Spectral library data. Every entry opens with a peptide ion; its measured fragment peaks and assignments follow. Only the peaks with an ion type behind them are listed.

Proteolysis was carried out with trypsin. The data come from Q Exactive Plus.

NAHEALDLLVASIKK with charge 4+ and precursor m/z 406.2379
129.102		98 y1-H2O
130.086		7 y1-NH3
147.113		14 y1
185.165		46 internal-LV-CO
201.123		60 internal-SI
213.158		12 internal-LV
229.117		28 internal-LD
275.207		24 y2
452.187		13 b4
475.322		36 y4
506.200		8 b5-NH3
523.225		40 b5
546.360		100 y5
619.282		8 b6-NH3
645.427		74 y6
751.335		34 b7
758.508		32 y7
Confidence: 99%

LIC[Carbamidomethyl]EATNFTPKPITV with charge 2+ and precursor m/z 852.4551
120.080		52 immonium F
133.042		58 immonium C(cam)
199.180		72 a2
219.133		25 y2
227.175		61 b2
327.201		14 internal-TPK
361.115		24 internal-C[Carbamidomethyl]EA
387.205		17 b3
429.270		80 y4
436.288		17 internal-PKPI
537.335		17 internal-PKPIT
654.419		100 y6
755.460		21 y7
902.545		15 y8
1016.582		16 y9
1117.624		52 y10
1188.658		17 y11
1477.750		49 y13
Confidence: 99%

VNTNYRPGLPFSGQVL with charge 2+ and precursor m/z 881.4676
132.101		3 y1
145.060		8 internal-SG
186.087		13 internal-GQ
197.092		3 b2-NH3
214.118		21 b2
216.097		7 internal-NT
217.133		16 internal-PF-CO
231.170		16 y2
245.127		15 internal-PF
268.164		6 internal-PGL
273.119		20 internal-SGQ
285.155		6 internal-GQV
314.149		3 internal-PFS-H2O
315.163		2 b3
332.160		17 internal-PFS
341.218		3 y3-H2O
372.190		10 internal-SGQV
429.209		3 b4
517.240		39 internal-PFSGQ
535.262		3 internal-TNYR
616.309		18 internal-PFSGQV
720.375		7 a6
731.357		3 b6-NH3
747.403		23 y7
748.372		49 b6
766.384		3 b14 2+
902.439		7 b8
987.534		44 a9
997.514		6 b9-H2O
998.508		14 b9-NH3
1014.568		11 y10
1015.530		100 b9
1170.668		8 y11
1242.623		5 b11-NH3
1259.653		23 b11
1328.668		3 b12-H2O
1333.730		7 y12
1346.681		13 b12
1375.704		5 a13
1403.716		13 b13
1447.762		3 y13
1531.759		23 b14
1548.808		6 y14
Confidence: 99%

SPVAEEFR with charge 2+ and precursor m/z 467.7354
70.066		88 immonium P
72.081		79 immonium V
84.045		6 immonium E-H2O
102.055		6 immonium E
112.087		1 immonium R-NH3
120.081		4 immonium F
143.118		3 internal-VA-CO
157.097		51 a2
158.092		2 y1-NH3
169.133		29 internal-PV-CO
171.113		4 internal-VA
173.092		1 internal-AE-CO
175.119		11 y1
185.092		37 b2
197.128		13 internal-PV
201.087		3 internal-AE
266.149		8 b3-H2O
268.165		2 internal-PVA
284.159		10 b3
305.160		5 y2-NH3
322.187		23 y2
330.130		4 internal-AEE
355.197		3 b4
424.217		8 y7 2+
434.204		1 y3-NH3
451.229		11 y3
562.260		2 y4-H2O
580.271		24 y4
633.296		1 y5-H2O
634.281		1 y5-NH3
651.308		100 y5
750.377		56 y6
847.427		2 y7
Confidence: 99%

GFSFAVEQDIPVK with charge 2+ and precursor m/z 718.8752
120.081		47 immonium F
129.102		6 y1-H2O
130.086		5 y1-NH3
143.118		2 internal-AV-CO
147.113		22 y1
169.133		8 internal-PV-CO
171.113		2 internal-AV
177.102		37 a2
191.118		1 internal-FA-CO
197.128		9 internal-PV
205.097		24 b2
207.112		22 internal-FS-CO
217.097		3 internal-FS-H2O
219.112		7 internal-FA
229.120		2 internal-VE
235.107		13 internal-FS
244.091		2 internal-QD
246.180		6 y2
274.118		20 b3-H2O
288.135		5 internal-SFA-H2O
292.129		16 b3
306.144		11 internal-SFA
325.221		2 y3-H2O
343.233		100 y3
355.122		6 internal-EQD-H2O
357.177		2 internal-VEQ
373.135		6 internal-EQD
421.185		5 b4-H2O
456.318		20 y4
472.203		5 internal-VEQD
482.238		6 a5
492.224		4 b5-H2O
510.234		2 b5
571.343		6 y5
591.288		2 b6-H2O
682.373		3 y6-NH3
699.407		11 y6
828.445		36 y7
927.513		43 y8
998.549		38 y9
1145.623		10 y10
1232.653		11 y11
Confidence: 99%